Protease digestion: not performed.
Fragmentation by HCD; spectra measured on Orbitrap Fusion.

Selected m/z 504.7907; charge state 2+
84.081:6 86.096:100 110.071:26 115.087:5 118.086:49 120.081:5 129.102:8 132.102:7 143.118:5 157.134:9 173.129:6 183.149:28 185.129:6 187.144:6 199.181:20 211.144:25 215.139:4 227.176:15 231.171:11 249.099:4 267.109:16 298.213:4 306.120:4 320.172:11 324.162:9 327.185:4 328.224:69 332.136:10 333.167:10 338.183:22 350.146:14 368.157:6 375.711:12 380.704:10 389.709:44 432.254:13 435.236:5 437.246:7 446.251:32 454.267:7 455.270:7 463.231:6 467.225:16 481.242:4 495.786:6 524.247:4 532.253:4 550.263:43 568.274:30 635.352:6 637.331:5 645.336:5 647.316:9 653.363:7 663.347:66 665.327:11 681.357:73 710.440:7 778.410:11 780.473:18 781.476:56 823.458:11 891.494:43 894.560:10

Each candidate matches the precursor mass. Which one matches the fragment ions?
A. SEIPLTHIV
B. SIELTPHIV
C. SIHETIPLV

The answer is SIHETIPLV, option C. The b and y ion matches total 6 for A, 6 for B and 11 for C.

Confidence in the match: near certain
Fragment annotation: immonium L/I (86.096), b6 (681.357), y3 (328.224), b6-18 (663.347), y1 (118.086), b7(2+) (389.709), b5-18 (550.263), b8 (891.494), b8(2+) (446.251), b5 (568.274), int. IP-28 (183.149), immonium H (110.071), int. IP (211.144), b3 (338.183), int. HE (267.109), b4 (467.225), int. HET-18 (350.146), b7 (778.410), y2 (231.171), b3-18 (320.172), b7-18(2+) (380.704), b8-18(2+) (437.246), a6 (653.363), int. HET (368.157), prec-18(2+) (495.786), int. TI-28 (187.144), a2 (173.129), int. HE-18 (249.099), int. TI (215.139), int. IHET (481.242)